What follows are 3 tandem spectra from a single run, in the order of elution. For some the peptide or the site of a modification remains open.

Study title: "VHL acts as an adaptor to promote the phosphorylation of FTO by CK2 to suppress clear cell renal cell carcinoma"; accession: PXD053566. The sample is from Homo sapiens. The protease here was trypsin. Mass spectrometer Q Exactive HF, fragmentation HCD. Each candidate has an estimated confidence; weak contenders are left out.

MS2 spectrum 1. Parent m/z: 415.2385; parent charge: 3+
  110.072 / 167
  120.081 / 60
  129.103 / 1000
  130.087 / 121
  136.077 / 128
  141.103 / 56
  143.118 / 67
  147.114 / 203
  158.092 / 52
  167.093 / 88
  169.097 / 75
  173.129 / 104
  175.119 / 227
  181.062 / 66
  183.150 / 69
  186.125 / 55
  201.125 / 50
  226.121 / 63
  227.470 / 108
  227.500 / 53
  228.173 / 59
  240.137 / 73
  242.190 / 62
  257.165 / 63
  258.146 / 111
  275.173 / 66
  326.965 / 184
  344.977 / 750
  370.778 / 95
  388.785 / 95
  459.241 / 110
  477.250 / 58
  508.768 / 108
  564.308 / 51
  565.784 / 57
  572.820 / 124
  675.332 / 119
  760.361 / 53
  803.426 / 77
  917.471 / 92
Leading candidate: VKVNKD[+57.0215]DIQK
ID confidence: 0.35
Alternatives: VKVNKDD[+57.0215]IQK (0.35); other (0.30)
Fragment ions for the leading candidate: y1 (147.114) | y2 (275.173) | y5 (675.332) | y6 (803.426) | y7 (917.471) | y7^2+ (459.241) | y8^2+ (508.768) | y9^2+ (572.820) | b2 (228.173) | y1-H2O (129.103) | y1-NH3 (130.087) | y2-NH3 (258.146) | y9-NH3^2+ (564.308)

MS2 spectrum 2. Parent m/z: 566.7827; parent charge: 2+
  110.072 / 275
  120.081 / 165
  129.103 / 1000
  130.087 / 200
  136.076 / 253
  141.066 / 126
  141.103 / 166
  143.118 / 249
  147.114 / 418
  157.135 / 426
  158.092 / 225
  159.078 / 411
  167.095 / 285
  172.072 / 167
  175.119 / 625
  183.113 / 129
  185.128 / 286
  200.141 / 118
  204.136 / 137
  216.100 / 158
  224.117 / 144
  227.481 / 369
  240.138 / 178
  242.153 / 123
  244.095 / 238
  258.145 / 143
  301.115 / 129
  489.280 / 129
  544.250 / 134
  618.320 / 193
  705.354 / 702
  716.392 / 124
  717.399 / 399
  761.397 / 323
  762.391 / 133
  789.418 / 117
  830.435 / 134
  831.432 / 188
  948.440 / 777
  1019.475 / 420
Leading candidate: LAGE[+57.0215]SESNLR
ID confidence: 0.90
Fragment ions: y1 (175.119) | y4 (489.280) | y5 (618.320) | y6 (705.354) | y8 (948.440) | y9 (1019.475) | b2 (185.128) | b3 (242.153) | y1-NH3 (158.092) | a2 (157.135)

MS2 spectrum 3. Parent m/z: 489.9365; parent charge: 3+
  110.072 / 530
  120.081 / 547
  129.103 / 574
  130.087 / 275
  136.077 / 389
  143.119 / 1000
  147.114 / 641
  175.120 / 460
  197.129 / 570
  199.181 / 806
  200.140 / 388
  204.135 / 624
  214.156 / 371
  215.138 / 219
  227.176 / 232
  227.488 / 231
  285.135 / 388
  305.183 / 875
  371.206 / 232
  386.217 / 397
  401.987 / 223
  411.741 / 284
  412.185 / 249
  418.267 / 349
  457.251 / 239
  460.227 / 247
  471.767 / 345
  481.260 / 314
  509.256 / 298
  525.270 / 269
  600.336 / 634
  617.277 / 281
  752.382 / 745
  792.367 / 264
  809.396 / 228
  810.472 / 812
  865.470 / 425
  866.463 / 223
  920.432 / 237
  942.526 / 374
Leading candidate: QLFHPE[+57.0215]QLITGK
ID confidence: 0.65
Alternatives: QIFHPE[+57.0215]QLITGK (0.10); other (0.25)
Fragment ions for the leading candidate: y1 (147.114) | y2 (204.135) | y3 (305.183) | y4 (418.267) | y8 (942.526) | y8^2+ (471.767) | b6 (809.396) | y1-H2O (129.103) | y1-NH3 (130.087) | b3-H2O (371.206) | b4-NH3 (509.256) | b6-NH3 (792.367) | b7-NH3 (920.432) | b7-H2O^2+ (460.227) | a2 (214.156) | int. PE[+57.0215]Q (412.185) | int. PE[+57.0215]QL (525.270) | H immonium (110.072) | F immonium (120.081)